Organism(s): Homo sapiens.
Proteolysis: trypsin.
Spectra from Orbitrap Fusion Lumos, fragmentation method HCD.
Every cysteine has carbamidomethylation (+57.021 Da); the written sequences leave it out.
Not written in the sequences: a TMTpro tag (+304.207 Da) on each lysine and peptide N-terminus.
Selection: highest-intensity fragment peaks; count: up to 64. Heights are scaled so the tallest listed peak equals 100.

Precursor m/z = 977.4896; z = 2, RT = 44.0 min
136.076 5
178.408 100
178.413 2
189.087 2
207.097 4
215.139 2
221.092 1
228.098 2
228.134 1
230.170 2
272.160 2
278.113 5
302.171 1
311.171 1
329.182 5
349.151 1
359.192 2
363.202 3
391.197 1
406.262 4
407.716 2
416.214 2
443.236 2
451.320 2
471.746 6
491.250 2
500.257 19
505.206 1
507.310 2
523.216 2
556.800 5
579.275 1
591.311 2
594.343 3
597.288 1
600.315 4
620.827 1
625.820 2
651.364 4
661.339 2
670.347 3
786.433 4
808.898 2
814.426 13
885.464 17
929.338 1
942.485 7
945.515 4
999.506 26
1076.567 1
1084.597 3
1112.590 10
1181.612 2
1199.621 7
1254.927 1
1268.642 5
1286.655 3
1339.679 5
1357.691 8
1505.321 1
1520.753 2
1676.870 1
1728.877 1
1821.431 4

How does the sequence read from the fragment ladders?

Since the precursor at m/z 977.4896 has charge 2+, its neutral mass is 1952.965 Da.

b ions: N-terminus first, starting mass one proton (1.007):
b1 406.262: +405.255 = T with the terminal +304.21
b2 507.310: +101.048 = T
b3 594.343: +87.033 = S
b4 651.364: +57.021 = G
b5 814.426: +163.062 = Y
b6 885.464: +71.038 = A
b7 942.485: +57.021 = G
b8 999.506: +57.021 = G
b9 1112.590: +113.084 = L/I
b10 1199.621: +87.031 = S
b11 1286.655: +87.034 = S
b12 1357.691: +71.036 = A
b13 1520.753: +163.062 = Y
Interval from the last b ion to the full peptide (MH+ less H2O): 415.21 = a gap of unknown composition

Together the steps give TTSGYAGGLSSAY{415.21}, with each open stretch written as its mass. Read L as L or I.

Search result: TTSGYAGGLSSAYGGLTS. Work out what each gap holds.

415.21 Da is GGLTS, whose residues add up to 415.207.
Its calculated mass is 1952.965 Da, and the precursor gives 1952.965.

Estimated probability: 99%
Matched peaks: b8 = 999.506 | b6 = 885.464 | b5 = 814.426 | b9 = 1112.590 | b12 = 1357.691 | b7 = 942.485 | b10 = 1199.621 | b11-H2O = 1268.642 | b12-H2O = 1339.679 | int(YGG) = 278.113 | int(GGLT) = 329.182 | Imm-Y = 136.076 | y2 = 207.097 | a5 = 786.433 | b4 = 651.364 | b1 = 406.262 | b11 = 1286.655 | a9 = 1084.597 | b3 = 594.343 | b2 = 507.310 | y5-H2O = 416.214 | int(GLT) = 272.160 | b10-H2O = 1181.612 | b13 = 1520.753 | y2-H2O = 189.087 | y4-H2O = 359.192 | int(GGL) = 228.134 | y6-H2O = 579.275 | int(YGGL) = 391.197 | y3-H2O = 302.171 | int(GYAG) = 349.151 | y6 = 597.288